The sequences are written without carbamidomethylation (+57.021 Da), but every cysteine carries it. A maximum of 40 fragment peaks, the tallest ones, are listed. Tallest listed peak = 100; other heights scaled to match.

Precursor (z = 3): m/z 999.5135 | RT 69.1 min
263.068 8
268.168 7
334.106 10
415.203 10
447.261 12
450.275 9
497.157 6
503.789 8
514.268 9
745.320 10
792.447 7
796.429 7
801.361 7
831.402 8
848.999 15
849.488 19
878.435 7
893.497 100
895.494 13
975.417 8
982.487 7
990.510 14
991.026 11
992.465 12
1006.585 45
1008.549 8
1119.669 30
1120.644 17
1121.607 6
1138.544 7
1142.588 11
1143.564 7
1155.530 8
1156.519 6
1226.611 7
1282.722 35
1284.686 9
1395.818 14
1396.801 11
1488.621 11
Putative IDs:
1. GPLM(+15.99)VNSNYYAM(+15.99)DLLYILPTHIQAAR: 90%
Precursor mass error: +8.4 ppm | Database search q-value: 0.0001 | Measured neutral mass: 2995.519 Da | Residues the ladder does not order: G1-L3, N6-Y9, A11-D13, T20-R26
Ions assigned: y8 893.497; y9 1006.585; y11 1282.722; y10 1119.669; y12 1395.818; y8 2+ 447.261; b9 992.465; b13 1488.621; b4 415.203; internal-AM(+15.99)D 334.106; b5-CH4SO 450.275; b5 514.268; b9-NH3 975.417; b10 1155.530; y9 2+ 503.789; y7 796.429; b3 268.168

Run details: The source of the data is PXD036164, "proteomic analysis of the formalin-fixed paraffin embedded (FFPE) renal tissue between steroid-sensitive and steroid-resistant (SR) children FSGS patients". Sample: Homo sapiens. Experimental condition: material: kidney biopsy, formalin-fixed paraffin-embedded; clinical group: focal segmental glomerulosclerosis (children). Proteins were cut into peptides with trypsin. Spectra from Q Exactive HF, fragmentation method HCD.